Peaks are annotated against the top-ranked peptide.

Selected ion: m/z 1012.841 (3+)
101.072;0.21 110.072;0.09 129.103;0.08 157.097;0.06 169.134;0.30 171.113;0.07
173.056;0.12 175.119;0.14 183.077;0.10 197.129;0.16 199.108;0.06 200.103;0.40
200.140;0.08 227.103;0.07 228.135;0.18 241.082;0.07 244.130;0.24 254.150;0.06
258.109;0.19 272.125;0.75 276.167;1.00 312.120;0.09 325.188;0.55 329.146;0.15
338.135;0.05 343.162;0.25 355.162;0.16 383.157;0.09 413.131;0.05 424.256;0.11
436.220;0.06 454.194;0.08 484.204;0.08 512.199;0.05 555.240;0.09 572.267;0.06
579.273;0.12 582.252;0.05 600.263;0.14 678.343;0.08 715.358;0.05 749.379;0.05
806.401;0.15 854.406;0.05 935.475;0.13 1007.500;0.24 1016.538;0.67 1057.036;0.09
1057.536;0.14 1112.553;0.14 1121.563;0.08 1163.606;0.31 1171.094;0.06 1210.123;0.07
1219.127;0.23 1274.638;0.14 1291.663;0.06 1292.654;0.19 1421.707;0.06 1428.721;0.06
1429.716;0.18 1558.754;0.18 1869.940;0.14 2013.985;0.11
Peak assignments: imm(Q) = 101.07, imm(H) = 110.07, internal GV-CO = 129.10, internal GV = 157.10, internal PV-CO = 169.13, internal VA = 171.11, b2 = 173.06, y1 = 175.12, internal PV = 197.13, internal PT = 199.11, internal AQ = 200.10, internal VQ-CO = 200.14, internal EP = 227.10, internal VQ = 228.14, a3 = 244.13, internal QE = 258.11, b3 = 272.13, y2 = 276.17, internal PVQ = 325.19, internal AQE = 329.15, b4 = 343.16, internal QEP = 355.16, internal PVQV = 424.26, b5-NH3 = 454.19, a6 = 572.27, y5 = 579.27, b6-H2O = 582.25, b6 = 600.26, y6 = 678.34, y13^2 = 715.36, y7 = 749.38, y8 = 806.40, y17^2 = 935.48, y19^2 = 1007.50, y10 = 1016.54, y20^2 = 1057.04, y20^2 iso1 = 1057.54, y21-NH3^2 = 1112.55, y11 = 1163.61, y23-H2O^2 = 1210.12, y23^2 = 1219.13, y12-H2O = 1274.64, y12 = 1292.65, y13 = 1429.72, y14 = 1558.75, y17 = 1869.94, y19 = 2013.99
Call: DGVAQEPVQVGSPTIEHQ[Deamidated]FPLGAVTSDTR
Probability correct: 0.98
Chemical formula: C131H206N36O47
Calculated mass: 3035.4836 Da
Intensity explained: 89%
Bonds covered: 18 of 28
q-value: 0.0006
From protein: Alpha-1-B glycoprotein (A1BG, F6VJR6)
Residues: 63-91
Protein's organism: Equus caballus
Order taken from the database: D1-G2, Q5-E6, P7-Q9, G11-S12, P13-I15, P20-L21, T25-D27

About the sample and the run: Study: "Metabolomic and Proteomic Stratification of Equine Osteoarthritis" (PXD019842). Taxon: Equus caballus. Recorded for this sample: material: synovial fluid; extract: native (no depletion). Digestion: trypsin. The spectra were recorded on Q Exactive.